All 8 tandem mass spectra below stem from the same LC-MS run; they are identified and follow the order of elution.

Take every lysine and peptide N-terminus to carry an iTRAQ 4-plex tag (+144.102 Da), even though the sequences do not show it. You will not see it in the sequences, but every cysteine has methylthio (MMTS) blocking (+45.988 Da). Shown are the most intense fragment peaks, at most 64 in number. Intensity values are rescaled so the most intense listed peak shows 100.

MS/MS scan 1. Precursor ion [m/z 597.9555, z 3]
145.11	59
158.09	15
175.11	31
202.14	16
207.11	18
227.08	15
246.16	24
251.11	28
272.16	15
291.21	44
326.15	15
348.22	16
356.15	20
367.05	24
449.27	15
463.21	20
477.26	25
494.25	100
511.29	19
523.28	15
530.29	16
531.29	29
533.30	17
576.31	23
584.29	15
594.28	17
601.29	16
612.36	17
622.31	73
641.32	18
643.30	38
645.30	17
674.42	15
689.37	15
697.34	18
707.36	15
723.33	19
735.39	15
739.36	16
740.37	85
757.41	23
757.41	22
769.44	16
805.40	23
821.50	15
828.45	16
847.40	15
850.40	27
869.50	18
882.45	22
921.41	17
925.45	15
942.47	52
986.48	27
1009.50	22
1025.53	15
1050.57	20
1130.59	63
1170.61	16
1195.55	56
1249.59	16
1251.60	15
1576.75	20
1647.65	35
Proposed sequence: AYDQIDNAPEERAR
Certainty: 0.90
What each peak is:
145.11	59	unassigned
158.09	15	y1-NH3
175.11	31	unassigned
202.14	16	unassigned
207.11	18	unassigned
227.08	15	unassigned
246.16	24	y2
251.11	28	unassigned
272.16	15	unassigned
291.21	44	unassigned
326.15	15	unassigned
348.22	16	unassigned
356.15	20	unassigned
367.05	24	unassigned
449.27	15	unassigned
463.21	20	unassigned
477.26	25	unassigned
494.25	100	unassigned
511.29	19	unassigned
523.28	15	unassigned
530.29	16	unassigned
531.29	29	unassigned
533.30	17	unassigned
576.31	23	unassigned
584.29	15	unassigned
594.28	17	unassigned
601.29	16	unassigned
612.36	17	unassigned
622.31	73	unassigned
641.32	18	y11-NH3 2+
643.30	38	y5-NH3
645.30	17	unassigned
674.42	15	unassigned
689.37	15	unassigned
697.34	18	unassigned
707.36	15	unassigned
723.33	19	unassigned
735.39	15	b5
739.36	16	unassigned
740.37	85	y6-NH3
757.41	23	y6
757.41	22	unassigned
769.44	16	unassigned
805.40	23	unassigned
821.50	15	unassigned
828.45	16	unassigned
847.40	15	unassigned
850.40	27	b6
869.50	18	unassigned
882.45	22	unassigned
921.41	17	unassigned
925.45	15	y8-NH3
942.47	52	y8
986.48	27	unassigned
1009.50	22	unassigned
1025.53	15	unassigned
1050.57	20	unassigned
1130.59	63	unassigned
1170.61	16	unassigned
1195.55	56	unassigned
1249.59	16	unassigned
1251.60	15	unassigned
1576.75	20	y13
1647.65	35	unassigned

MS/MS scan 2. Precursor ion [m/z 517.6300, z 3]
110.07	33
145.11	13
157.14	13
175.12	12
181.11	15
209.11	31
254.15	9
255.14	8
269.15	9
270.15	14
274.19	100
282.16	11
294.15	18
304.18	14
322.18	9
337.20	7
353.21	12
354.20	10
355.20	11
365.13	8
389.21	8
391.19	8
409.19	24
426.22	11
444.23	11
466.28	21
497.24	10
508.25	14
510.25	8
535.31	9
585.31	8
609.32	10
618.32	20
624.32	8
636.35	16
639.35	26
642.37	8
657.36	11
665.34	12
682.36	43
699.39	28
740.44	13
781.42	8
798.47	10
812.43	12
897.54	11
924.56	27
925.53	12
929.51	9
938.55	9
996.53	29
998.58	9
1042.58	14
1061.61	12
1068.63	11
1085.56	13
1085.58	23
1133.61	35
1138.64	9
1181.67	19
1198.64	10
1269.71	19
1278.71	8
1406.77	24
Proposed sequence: HAISTVVPGRDVR
Certainty: 0.99
What each peak is:
110.07	33	imm. H
145.11	13	unassigned
157.14	13	unassigned
175.12	12	y1
181.11	15	unassigned
209.11	31	unassigned
254.15	9	internal VPG
255.14	8	unassigned
269.15	9	unassigned
270.15	14	unassigned
274.19	100	y2
282.16	11	b1
294.15	18	unassigned
304.18	14	unassigned
322.18	9	unassigned
337.20	7	unassigned
353.21	12	b2
354.20	10	unassigned
355.20	11	unassigned
365.13	8	unassigned
389.21	8	y3
391.19	8	unassigned
409.19	24	unassigned
426.22	11	unassigned
444.23	11	unassigned
466.28	21	b8-H2O 2+
497.24	10	unassigned
508.25	14	unassigned
510.25	8	unassigned
535.31	9	b4-H2O
585.31	8	y5-NH3
609.32	10	unassigned
618.32	20	unassigned
624.32	8	unassigned
636.35	16	b5-H2O
639.35	26	b11 2+
642.37	8	unassigned
657.36	11	unassigned
665.34	12	unassigned
682.36	43	y6-NH3
699.39	28	y6
740.44	13	unassigned
781.42	8	unassigned
798.47	10	y7
812.43	12	unassigned
897.54	11	y8
924.56	27	unassigned
925.53	12	unassigned
929.51	9	unassigned
938.55	9	unassigned
996.53	29	unassigned
998.58	9	y9
1042.58	14	unassigned
1061.61	12	unassigned
1068.63	11	unassigned
1085.56	13	unassigned
1085.58	23	unassigned
1133.61	35	unassigned
1138.64	9	unassigned
1181.67	19	y11-NH3
1198.64	10	unassigned
1269.71	19	y12
1278.71	8	unassigned
1406.77	24	unassigned

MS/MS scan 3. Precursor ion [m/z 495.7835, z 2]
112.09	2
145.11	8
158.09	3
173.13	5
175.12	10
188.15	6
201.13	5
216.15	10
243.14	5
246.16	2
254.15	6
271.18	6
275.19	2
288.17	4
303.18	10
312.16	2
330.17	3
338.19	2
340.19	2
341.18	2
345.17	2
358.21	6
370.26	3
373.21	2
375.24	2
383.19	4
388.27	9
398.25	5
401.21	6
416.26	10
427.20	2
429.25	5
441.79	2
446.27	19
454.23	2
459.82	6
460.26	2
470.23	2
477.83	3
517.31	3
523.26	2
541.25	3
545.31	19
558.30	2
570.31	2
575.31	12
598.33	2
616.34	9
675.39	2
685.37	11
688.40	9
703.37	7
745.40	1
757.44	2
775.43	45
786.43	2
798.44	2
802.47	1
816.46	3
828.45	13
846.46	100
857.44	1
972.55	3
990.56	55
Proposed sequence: ASLEASIR
Certainty: 0.99
What each peak is:
112.09	2	imm. R-NH3
145.11	8	unassigned
158.09	3	y1-NH3
173.13	5	internal SL-CO
175.12	10	unassigned
188.15	6	a1
201.13	5	internal SL
216.15	10	b1
243.14	5	internal LE
246.16	2	unassigned
254.15	6	unassigned
271.18	6	y2-NH3
275.19	2	unassigned
288.17	4	y5 2+
303.18	10	b2
312.16	2	unassigned
330.17	3	internal SLE
338.19	2	unassigned
340.19	2	unassigned
341.18	2	unassigned
345.17	2	unassigned
358.21	6	y3-NH3
370.26	3	unassigned
373.21	2	unassigned
375.24	2	y3
383.19	4	unassigned
388.27	9	a3
398.25	5	b3-H2O
401.21	6	internal SLEA
416.26	10	b3
427.20	2	unassigned
429.25	5	y4-NH3
441.79	2	unassigned
446.27	19	y4
454.23	2	unassigned
459.82	6	unassigned
460.26	2	unassigned
470.23	2	unassigned
477.83	3	unassigned
517.31	3	a4
523.26	2	unassigned
541.25	3	unassigned
545.31	19	b4
558.30	2	y5-NH3
570.31	2	unassigned
575.31	12	y5
598.33	2	b5-H2O
616.34	9	b5
675.39	2	unassigned
685.37	11	b6-H2O
688.40	9	y6
703.37	7	b6
745.40	1	unassigned
757.44	2	unassigned
775.43	45	y7
786.43	2	unassigned
798.44	2	b7-H2O
802.47	1	unassigned
816.46	3	b7
828.45	13	unassigned
846.46	100	unassigned
857.44	1	unassigned
972.55	3	unassigned
990.56	55	unassigned

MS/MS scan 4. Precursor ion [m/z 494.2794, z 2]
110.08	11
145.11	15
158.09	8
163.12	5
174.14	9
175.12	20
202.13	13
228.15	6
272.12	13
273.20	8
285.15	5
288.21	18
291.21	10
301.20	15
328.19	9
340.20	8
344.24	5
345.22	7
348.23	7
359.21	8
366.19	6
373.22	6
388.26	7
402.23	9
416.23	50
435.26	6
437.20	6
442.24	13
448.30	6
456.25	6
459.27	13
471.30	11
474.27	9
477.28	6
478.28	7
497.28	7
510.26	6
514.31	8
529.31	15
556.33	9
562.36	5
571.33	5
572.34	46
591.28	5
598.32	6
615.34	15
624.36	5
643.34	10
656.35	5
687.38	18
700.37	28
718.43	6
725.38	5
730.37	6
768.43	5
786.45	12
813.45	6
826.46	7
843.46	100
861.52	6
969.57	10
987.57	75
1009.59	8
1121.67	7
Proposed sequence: GVDINGLR
Certainty: 0.99
What each peak is:
110.08	11	unassigned
145.11	15	unassigned
158.09	8	y1-NH3
163.12	5	unassigned
174.14	9	a1
175.12	20	y1
202.13	13	b1
228.15	6	unassigned
272.12	13	unassigned
273.20	8	a2
285.15	5	unassigned
288.21	18	y2
291.21	10	unassigned
301.20	15	b2
328.19	9	y3-NH3
340.20	8	unassigned
344.24	5	unassigned
345.22	7	y3
348.23	7	unassigned
359.21	8	unassigned
366.19	6	unassigned
373.22	6	unassigned
388.26	7	unassigned
402.23	9	unassigned
416.23	50	b3
435.26	6	unassigned
437.20	6	unassigned
442.24	13	y4-NH3
448.30	6	unassigned
456.25	6	unassigned
459.27	13	y4
471.30	11	unassigned
474.27	9	unassigned
477.28	6	unassigned
478.28	7	unassigned
497.28	7	unassigned
510.26	6	unassigned
514.31	8	unassigned
529.31	15	b4
556.33	9	unassigned
562.36	5	unassigned
571.33	5	unassigned
572.34	46	y5
591.28	5	unassigned
598.32	6	unassigned
615.34	15	unassigned
624.36	5	unassigned
643.34	10	b5
656.35	5	unassigned
687.38	18	y6
700.37	28	b6
718.43	6	unassigned
725.38	5	unassigned
730.37	6	unassigned
768.43	5	y7-H2O
786.45	12	y7
813.45	6	b7
826.46	7	unassigned
843.46	100	unassigned
861.52	6	unassigned
969.57	10	unassigned
987.57	75	parent
1009.59	8	unassigned
1121.67	7	unassigned

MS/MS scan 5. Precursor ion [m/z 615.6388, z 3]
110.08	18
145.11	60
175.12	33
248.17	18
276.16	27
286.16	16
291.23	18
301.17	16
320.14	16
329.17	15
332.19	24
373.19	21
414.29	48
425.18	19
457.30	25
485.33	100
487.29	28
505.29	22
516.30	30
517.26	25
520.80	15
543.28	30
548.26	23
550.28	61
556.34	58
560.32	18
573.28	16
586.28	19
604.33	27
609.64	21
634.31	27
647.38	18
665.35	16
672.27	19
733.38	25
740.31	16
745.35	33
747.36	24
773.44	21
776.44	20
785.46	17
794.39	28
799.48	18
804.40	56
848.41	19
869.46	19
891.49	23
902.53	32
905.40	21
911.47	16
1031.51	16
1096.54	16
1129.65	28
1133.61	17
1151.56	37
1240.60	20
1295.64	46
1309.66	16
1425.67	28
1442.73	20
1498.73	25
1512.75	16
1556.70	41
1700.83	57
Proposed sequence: MATTTKEEDFVER
Certainty: 0.90
What each peak is:
110.08	18	unassigned
145.11	60	unassigned
175.12	33	y1
248.17	18	unassigned
276.16	27	unassigned
286.16	16	unassigned
291.23	18	unassigned
301.17	16	unassigned
320.14	16	unassigned
329.17	15	b2-H2O
332.19	24	unassigned
373.19	21	unassigned
414.29	48	unassigned
425.18	19	unassigned
457.30	25	unassigned
485.33	100	unassigned
487.29	28	unassigned
505.29	22	unassigned
516.30	30	unassigned
517.26	25	unassigned
520.80	15	unassigned
543.28	30	unassigned
548.26	23	unassigned
550.28	61	unassigned
556.34	58	unassigned
560.32	18	unassigned
573.28	16	unassigned
586.28	19	unassigned
604.33	27	unassigned
609.64	21	parent-H2O 3+
634.31	27	unassigned
647.38	18	unassigned
665.35	16	unassigned
672.27	19	unassigned
733.38	25	unassigned
740.31	16	unassigned
745.35	33	unassigned
747.36	24	unassigned
773.44	21	unassigned
776.44	20	unassigned
785.46	17	unassigned
794.39	28	unassigned
799.48	18	unassigned
804.40	56	unassigned
848.41	19	unassigned
869.46	19	unassigned
891.49	23	unassigned
902.53	32	unassigned
905.40	21	y7-H2O
911.47	16	unassigned
1031.51	16	unassigned
1096.54	16	unassigned
1129.65	28	unassigned
1133.61	17	unassigned
1151.56	37	unassigned
1240.60	20	unassigned
1295.64	46	b9
1309.66	16	unassigned
1425.67	28	b10-NH3
1442.73	20	b10
1498.73	25	y11
1512.75	16	unassigned
1556.70	41	unassigned
1700.83	57	unassigned

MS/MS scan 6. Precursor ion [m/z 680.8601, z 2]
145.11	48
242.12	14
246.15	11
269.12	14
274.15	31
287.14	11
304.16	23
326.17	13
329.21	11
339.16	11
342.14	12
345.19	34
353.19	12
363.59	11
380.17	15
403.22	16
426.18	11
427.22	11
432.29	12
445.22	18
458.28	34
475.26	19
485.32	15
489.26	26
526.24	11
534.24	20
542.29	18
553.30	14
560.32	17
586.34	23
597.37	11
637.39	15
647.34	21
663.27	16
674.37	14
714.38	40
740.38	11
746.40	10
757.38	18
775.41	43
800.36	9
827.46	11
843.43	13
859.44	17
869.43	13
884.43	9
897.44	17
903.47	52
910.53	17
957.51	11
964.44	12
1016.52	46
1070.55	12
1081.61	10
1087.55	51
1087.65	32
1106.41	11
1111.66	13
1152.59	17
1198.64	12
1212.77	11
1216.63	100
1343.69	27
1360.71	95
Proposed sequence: EALQQLTEER
Certainty: 0.99
What each peak is:
145.11	48	unassigned
242.12	14	unassigned
246.15	11	a1
269.12	14	unassigned
274.15	31	b1
287.14	11	y2-NH3
304.16	23	y2
326.17	13	unassigned
329.21	11	unassigned
339.16	11	unassigned
342.14	12	unassigned
345.19	34	b2
353.19	12	unassigned
363.59	11	unassigned
380.17	15	unassigned
403.22	16	unassigned
426.18	11	unassigned
427.22	11	unassigned
432.29	12	unassigned
445.22	18	unassigned
458.28	34	b3
475.26	19	unassigned
485.32	15	unassigned
489.26	26	unassigned
526.24	11	unassigned
534.24	20	y4
542.29	18	unassigned
553.30	14	unassigned
560.32	17	unassigned
586.34	23	b4
597.37	11	unassigned
637.39	15	unassigned
647.34	21	y5
663.27	16	unassigned
674.37	14	unassigned
714.38	40	b5
740.38	11	unassigned
746.40	10	unassigned
757.38	18	y6-H2O
775.41	43	y6
800.36	9	unassigned
827.46	11	b6
843.43	13	unassigned
859.44	17	unassigned
869.43	13	unassigned
884.43	9	unassigned
897.44	17	unassigned
903.47	52	y7
910.53	17	unassigned
957.51	11	unassigned
964.44	12	unassigned
1016.52	46	y8
1070.55	12	y9-NH3
1081.61	10	unassigned
1087.55	51	unassigned
1087.65	32	unassigned
1106.41	11	unassigned
1111.66	13	unassigned
1152.59	17	unassigned
1198.64	12	unassigned
1212.77	11	unassigned
1216.63	100	unassigned
1343.69	27	unassigned
1360.71	95	unassigned

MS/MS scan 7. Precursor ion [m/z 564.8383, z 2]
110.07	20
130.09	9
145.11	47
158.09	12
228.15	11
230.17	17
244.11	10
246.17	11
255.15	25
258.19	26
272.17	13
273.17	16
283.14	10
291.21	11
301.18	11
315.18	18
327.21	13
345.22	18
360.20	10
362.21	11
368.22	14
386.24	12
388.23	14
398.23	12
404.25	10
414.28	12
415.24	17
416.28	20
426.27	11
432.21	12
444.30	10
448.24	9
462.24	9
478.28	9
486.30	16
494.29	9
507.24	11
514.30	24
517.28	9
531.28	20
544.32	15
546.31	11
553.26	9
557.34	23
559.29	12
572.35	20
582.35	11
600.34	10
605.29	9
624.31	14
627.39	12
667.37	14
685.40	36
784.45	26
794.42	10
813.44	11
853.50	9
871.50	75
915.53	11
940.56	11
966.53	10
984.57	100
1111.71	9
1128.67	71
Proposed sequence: LSVQATLPR
Certainty: 0.99
What each peak is:
110.07	20	unassigned
130.09	9	unassigned
145.11	47	unassigned
158.09	12	y1-NH3
228.15	11	unassigned
230.17	17	unassigned
244.11	10	unassigned
246.17	11	unassigned
255.15	25	unassigned
258.19	26	b1
272.17	13	y2
273.17	16	unassigned
283.14	10	unassigned
291.21	11	unassigned
301.18	11	unassigned
315.18	18	unassigned
327.21	13	b2-H2O
345.22	18	b2
360.20	10	unassigned
362.21	11	unassigned
368.22	14	unassigned
386.24	12	unassigned
388.23	14	unassigned
398.23	12	unassigned
404.25	10	unassigned
414.28	12	unassigned
415.24	17	unassigned
416.28	20	unassigned
426.27	11	unassigned
432.21	12	unassigned
444.30	10	b3
448.24	9	unassigned
462.24	9	unassigned
478.28	9	unassigned
486.30	16	y4
494.29	9	unassigned
507.24	11	unassigned
514.30	24	unassigned
517.28	9	unassigned
531.28	20	unassigned
544.32	15	unassigned
546.31	11	unassigned
553.26	9	unassigned
557.34	23	y5
559.29	12	unassigned
572.35	20	b4
582.35	11	unassigned
600.34	10	unassigned
605.29	9	unassigned
624.31	14	unassigned
627.39	12	unassigned
667.37	14	unassigned
685.40	36	y6
784.45	26	y7
794.42	10	unassigned
813.44	11	unassigned
853.50	9	y8-H2O
871.50	75	y8
915.53	11	unassigned
940.56	11	unassigned
966.53	10	unassigned
984.57	100	unassigned
1111.71	9	unassigned
1128.67	71	unassigned

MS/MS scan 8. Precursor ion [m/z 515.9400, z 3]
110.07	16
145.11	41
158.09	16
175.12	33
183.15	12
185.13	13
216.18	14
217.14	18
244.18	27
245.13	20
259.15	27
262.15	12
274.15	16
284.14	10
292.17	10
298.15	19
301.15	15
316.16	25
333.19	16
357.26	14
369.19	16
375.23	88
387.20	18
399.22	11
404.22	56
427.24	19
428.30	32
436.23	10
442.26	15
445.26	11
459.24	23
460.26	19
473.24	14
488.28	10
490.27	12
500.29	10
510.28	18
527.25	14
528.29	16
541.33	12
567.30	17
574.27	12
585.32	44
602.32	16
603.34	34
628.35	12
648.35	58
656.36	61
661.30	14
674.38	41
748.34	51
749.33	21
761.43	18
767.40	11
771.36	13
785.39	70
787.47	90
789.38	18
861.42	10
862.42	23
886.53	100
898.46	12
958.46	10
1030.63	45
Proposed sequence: NPATGAEIMIAASR
Certainty: 0.99
What each peak is:
110.07	16	unassigned
145.11	41	unassigned
158.09	16	y1-NH3
175.12	33	y1
183.15	12	unassigned
185.13	13	unassigned
216.18	14	unassigned
217.14	18	unassigned
244.18	27	unassigned
245.13	20	unassigned
259.15	27	b1
262.15	12	y2
274.15	16	unassigned
284.14	10	unassigned
292.17	10	unassigned
298.15	19	unassigned
301.15	15	internal ATGA
316.16	25	y3-NH3
333.19	16	y3
357.26	14	unassigned
369.19	16	unassigned
375.23	88	unassigned
387.20	18	y4-NH3
399.22	11	unassigned
404.22	56	y4
427.24	19	b3
428.30	32	unassigned
436.23	10	unassigned
442.26	15	unassigned
445.26	11	unassigned
459.24	23	unassigned
460.26	19	unassigned
473.24	14	unassigned
488.28	10	unassigned
490.27	12	unassigned
500.29	10	y5-NH3
510.28	18	parent-NH3 3+
527.25	14	unassigned
528.29	16	b4
541.33	12	unassigned
567.30	17	b5-H2O
574.27	12	unassigned
585.32	44	b5
602.32	16	unassigned
603.34	34	unassigned
628.35	12	unassigned
648.35	58	y6
656.36	61	unassigned
661.30	14	unassigned
674.38	41	unassigned
748.34	51	unassigned
749.33	21	unassigned
761.43	18	y7
767.40	11	unassigned
771.36	13	unassigned
785.39	70	b7
787.47	90	unassigned
789.38	18	unassigned
861.42	10	unassigned
862.42	23	unassigned
886.53	100	unassigned
898.46	12	b8
958.46	10	unassigned
1030.63	45	unassigned

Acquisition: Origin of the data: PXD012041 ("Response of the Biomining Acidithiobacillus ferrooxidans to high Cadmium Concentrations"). The specimen is from Acidithiobacillus ferrooxidans ATCC 53993. Recorded for this sample: strain: ATCC 53993; material: cells; itraq mix: control (114), adapted to 100 mM CdSO4 (115), 60 min shock in 75 mM CdSO4 (116). Proteolysis was carried out with trypsin. MS/MS acquired on TripleTOF 5600.